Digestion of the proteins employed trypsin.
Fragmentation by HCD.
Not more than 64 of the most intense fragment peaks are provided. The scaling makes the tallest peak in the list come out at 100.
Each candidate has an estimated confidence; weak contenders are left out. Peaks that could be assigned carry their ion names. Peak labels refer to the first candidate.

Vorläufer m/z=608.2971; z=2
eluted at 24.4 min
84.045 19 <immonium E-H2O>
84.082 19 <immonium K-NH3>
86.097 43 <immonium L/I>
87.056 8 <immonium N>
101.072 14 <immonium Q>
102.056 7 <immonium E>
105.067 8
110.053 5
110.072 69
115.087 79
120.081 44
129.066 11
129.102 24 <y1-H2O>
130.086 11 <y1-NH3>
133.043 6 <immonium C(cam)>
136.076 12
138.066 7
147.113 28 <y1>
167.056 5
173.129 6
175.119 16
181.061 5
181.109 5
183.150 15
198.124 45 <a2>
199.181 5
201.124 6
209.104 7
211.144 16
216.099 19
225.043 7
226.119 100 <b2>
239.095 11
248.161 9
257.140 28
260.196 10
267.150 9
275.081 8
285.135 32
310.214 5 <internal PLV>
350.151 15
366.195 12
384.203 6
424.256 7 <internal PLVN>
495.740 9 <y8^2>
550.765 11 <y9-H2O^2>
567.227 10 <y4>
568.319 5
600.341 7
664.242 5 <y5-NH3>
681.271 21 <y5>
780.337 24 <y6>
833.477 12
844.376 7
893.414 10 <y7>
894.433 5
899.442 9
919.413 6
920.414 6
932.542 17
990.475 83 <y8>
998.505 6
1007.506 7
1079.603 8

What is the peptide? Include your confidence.
1) PQPLVNC(cam)MEK, very strong, 99%

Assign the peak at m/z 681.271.
That's y5 at m/z 681.271, in other words the last 5 residues (NCMEK), charge 1+.

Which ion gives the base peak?
The signal at m/z 226.119 is annotated b2: the first 2 residues (PQ), charge 1+.

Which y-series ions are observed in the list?
y1, y4, y5, y6, y7 and y8.